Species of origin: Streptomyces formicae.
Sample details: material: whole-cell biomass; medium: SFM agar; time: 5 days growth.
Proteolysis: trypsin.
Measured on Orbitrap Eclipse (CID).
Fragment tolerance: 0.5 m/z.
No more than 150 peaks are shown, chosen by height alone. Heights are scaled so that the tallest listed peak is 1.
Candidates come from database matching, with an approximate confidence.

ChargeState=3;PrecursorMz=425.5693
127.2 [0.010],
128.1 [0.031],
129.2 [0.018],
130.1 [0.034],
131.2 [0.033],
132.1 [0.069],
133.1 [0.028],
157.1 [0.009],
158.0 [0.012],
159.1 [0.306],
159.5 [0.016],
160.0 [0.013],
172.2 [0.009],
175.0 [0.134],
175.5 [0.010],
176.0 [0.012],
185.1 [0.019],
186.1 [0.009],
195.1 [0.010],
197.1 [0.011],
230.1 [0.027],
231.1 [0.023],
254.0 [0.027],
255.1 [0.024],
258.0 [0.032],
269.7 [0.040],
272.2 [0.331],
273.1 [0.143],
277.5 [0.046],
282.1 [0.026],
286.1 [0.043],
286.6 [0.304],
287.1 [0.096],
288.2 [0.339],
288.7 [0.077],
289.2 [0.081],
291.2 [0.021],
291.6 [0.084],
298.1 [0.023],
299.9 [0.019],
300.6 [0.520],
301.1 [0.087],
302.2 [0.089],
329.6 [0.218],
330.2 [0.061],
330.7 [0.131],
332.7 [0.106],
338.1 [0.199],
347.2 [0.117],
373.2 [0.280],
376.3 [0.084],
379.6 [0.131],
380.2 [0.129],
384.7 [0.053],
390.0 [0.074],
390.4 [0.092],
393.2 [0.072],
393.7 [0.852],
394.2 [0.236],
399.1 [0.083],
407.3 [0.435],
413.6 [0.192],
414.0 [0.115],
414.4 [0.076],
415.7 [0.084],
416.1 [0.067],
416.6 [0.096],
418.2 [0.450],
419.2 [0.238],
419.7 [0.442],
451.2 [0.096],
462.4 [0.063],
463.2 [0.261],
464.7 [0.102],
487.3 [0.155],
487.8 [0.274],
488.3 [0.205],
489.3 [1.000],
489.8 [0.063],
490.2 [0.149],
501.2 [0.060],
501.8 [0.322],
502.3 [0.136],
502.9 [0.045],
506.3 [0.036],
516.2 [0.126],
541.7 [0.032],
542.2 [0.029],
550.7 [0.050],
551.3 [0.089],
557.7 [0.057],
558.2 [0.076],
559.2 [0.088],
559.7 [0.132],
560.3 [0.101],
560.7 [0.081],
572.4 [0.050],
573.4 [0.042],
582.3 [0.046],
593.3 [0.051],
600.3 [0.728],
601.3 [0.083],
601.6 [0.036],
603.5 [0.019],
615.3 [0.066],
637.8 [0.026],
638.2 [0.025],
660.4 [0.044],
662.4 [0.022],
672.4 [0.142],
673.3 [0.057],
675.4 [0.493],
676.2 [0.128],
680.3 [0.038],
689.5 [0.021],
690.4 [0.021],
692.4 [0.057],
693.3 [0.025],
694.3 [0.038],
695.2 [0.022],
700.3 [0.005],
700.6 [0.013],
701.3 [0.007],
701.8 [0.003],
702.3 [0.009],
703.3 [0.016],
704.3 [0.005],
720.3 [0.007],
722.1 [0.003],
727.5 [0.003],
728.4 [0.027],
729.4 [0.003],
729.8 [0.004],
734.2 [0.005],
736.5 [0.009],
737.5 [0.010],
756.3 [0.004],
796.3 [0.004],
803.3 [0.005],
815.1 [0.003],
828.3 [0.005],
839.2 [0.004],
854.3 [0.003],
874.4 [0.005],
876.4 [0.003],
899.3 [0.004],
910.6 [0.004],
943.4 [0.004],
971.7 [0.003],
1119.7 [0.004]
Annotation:
175.0  y1 +R
347.2  y3 +TA
418.2  y4 +A
489.3  y5 +A
675.4  y6 +W
338.1  y6^2
376.3  b1 +(tmtpro)-A
463.2  b2 +S
600.3  b3 +H
393.7  b4^2 +W
464.7  b6^2 +AA
572.4  a3
300.6  y8^3 or b3^2
419.7  precursor-H2O^3
159.1  imm(W)
601.3  b3 iso1
676.2  y6 iso1
Top hit: (tmtpro)-ASHWAATAR
Reliability: 0.99
Chemical formula: C50[13C]7H88N16[15N]2O15
Calculated mass: 1273.6852 Da
Precursor mass error: +0.7 ppm
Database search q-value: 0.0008
Precursor neutral mass: 1273.686 Da